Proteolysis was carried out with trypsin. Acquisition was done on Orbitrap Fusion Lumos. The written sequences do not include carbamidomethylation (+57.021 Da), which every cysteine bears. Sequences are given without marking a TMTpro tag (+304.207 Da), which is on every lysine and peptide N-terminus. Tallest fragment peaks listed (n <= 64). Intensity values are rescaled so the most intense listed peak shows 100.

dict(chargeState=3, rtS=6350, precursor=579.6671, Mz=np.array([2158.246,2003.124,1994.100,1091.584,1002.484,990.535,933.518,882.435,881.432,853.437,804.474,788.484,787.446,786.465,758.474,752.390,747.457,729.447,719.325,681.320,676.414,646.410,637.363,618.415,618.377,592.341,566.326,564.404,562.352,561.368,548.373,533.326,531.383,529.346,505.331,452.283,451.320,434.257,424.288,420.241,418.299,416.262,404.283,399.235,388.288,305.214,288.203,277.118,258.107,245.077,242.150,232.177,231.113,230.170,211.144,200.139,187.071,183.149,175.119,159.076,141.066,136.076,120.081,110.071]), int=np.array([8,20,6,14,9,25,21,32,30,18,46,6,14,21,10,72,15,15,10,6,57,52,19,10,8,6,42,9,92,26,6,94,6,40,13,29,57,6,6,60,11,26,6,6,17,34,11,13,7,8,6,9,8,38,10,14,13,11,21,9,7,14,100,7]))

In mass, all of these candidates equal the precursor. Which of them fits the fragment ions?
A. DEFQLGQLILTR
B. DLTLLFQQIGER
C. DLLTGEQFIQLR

C

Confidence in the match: 0.99
Matched peaks:
- 120.081: imm(F)
- 533.326: b2
- 420.241: b1
- 676.414: y5
- 646.410: b3
- 804.474: b5
- 529.346: y4
- 305.214: tag ion
- 416.262: y3
- 990.535: y8
- 175.119: y1
- 933.518: b6
- 786.465: b5-18
- 729.447: b4-18
- 747.457: b4
- 787.446: y6-17
- 1091.584: y9
- 187.071: GE internal
- 505.331: a2
- 288.203: y2
- 618.415: a3
- 159.076: TG internal
- 258.107: EQ internal
- 141.066: TG-18 internal
- 399.235: y3-17
- 242.150: IQ internal